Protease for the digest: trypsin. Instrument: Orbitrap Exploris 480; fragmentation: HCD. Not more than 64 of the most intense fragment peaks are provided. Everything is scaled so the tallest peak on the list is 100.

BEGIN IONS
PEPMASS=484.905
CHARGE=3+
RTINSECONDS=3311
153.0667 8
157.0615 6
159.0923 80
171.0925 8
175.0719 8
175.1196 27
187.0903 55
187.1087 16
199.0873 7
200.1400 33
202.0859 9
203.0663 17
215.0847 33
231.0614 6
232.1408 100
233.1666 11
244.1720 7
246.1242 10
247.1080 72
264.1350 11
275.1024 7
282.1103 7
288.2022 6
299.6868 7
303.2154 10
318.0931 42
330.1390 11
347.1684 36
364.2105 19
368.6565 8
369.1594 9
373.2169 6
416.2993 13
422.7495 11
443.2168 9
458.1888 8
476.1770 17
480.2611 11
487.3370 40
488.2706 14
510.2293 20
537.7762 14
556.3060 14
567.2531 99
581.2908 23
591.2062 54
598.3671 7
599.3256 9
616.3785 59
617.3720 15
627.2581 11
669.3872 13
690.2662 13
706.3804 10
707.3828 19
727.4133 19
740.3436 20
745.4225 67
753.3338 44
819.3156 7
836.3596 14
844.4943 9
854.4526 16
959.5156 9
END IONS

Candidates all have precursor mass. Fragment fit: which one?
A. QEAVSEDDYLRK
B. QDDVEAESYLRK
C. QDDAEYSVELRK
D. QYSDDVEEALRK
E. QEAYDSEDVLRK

Choice D (QYSDDVEEALRK).

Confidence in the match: high
Fragment assignments: y3-NH3(2+) at 200.1400; y4(2+) at 244.1720; a2 at 264.1350; b2-NH3 at 275.1024; y5-H2O(2+) at 299.6868; y2 at 303.2154; SDD internal at 318.0931; y6-H2O(2+) at 364.2105; y6(2+) at 373.2169; y3 at 416.2993; y7(2+) at 422.7495; EEAL internal at 443.2168; b4-H2O at 476.1770; y8(2+) at 480.2611; y4 at 487.3370; y9(2+) at 537.7762; y10(2+) at 581.2908; b5-H2O at 591.2062; y5-H2O at 598.3671; y5 at 616.3785; y6-H2O at 727.4133; y6 at 745.4225; b7-H2O at 819.3156; y7 at 844.4943; y8 at 959.5156